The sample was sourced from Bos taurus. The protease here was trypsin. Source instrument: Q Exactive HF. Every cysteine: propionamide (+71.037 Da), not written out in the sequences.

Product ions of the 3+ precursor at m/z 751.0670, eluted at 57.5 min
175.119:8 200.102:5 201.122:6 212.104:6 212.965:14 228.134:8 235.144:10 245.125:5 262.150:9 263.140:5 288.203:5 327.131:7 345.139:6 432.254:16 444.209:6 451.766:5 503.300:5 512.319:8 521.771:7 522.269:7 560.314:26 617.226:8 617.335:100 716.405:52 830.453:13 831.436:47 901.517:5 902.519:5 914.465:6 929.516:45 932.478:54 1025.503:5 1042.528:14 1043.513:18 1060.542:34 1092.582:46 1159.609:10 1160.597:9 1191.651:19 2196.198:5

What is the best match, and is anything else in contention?
1) KAAQLGFGGVYVQTDVGGAGLSR	0.99

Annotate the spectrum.
  175.119 y1
  200.102 internal AQ
  201.122 internal LS
  228.134 internal VQ
  235.144 internal VY-CO
  245.125 y2-NH3
  262.150 y2
  263.140 internal VY
  327.131 internal QTD-H2O
  345.139 internal QTD
  432.254 y4
  444.209 internal VQTD
  503.300 y5
  512.319 b5
  521.771 y11-H2O 2+
  522.269 y11-NH3 2+
  560.314 y6
  617.335 y7
  716.405 b7
  830.453 b9
  831.436 y9
  914.465 y10-H2O
  929.516 b10
  932.478 y10
  1042.528 y11-H2O
  1043.513 y11-NH3
  1060.542 y11
  1092.582 b11
  1159.609 y12
  1191.651 b12

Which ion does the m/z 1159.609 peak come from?
The peak at m/z 1159.609 comes from y12, that is, the last 12 residues (VQTDVGGAGLSR), charge 1+.

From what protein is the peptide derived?
Isobutyryl-CoA dehydrogenase, mitochondrial (ACAD8, Q0NXR6), residues 81 to 103.